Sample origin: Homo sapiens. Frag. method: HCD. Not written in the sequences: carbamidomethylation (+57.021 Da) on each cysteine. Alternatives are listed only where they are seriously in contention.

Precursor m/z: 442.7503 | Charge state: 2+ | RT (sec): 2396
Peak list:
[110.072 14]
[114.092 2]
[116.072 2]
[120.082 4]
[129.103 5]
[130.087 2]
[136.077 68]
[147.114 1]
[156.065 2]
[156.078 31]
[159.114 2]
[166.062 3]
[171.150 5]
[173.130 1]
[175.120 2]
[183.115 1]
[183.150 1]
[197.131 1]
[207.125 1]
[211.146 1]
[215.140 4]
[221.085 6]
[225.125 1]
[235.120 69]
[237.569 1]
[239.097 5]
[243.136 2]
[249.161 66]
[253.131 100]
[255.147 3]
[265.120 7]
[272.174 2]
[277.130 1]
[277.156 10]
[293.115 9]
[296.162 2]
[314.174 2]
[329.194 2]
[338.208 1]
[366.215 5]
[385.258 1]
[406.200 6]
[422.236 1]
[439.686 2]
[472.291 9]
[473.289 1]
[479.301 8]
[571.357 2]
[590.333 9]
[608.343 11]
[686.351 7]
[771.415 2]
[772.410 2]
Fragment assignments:
| m/z | ion |
|---|---|
| 110.07 | Imm-H |
| 136.08 | Imm-Y |
| 156.08 | y1 |
| 183.15 | int(LP-CO) |
| 211.15 | int(LP) |
| 215.14 | int(EL-CO) |
| 225.13 | int(EL-H2O) |
| 235.12 | y2-H2O |
| 243.14 | int(EL) |
| 249.16 | a2 |
| 253.13 | y2 |
| 265.12 | int(YE-CO) |
| 277.16 | b2 |
| 293.12 | int(YE) |
| 366.22 | y3 |
| 406.20 | b3 |
| 479.30 | y4 |
| 590.33 | y5-H2O |
| 608.34 | y5 |
| 771.42 | y6 |
Candidate: IYELLPH, very high, 99%
Modifications: none; Bonds covered: 6 of 6; From protein: Eukaryotic translation initiation factor 4E type 3 (EIF4E3, Q8N5X7); Residues the ladder does not order: none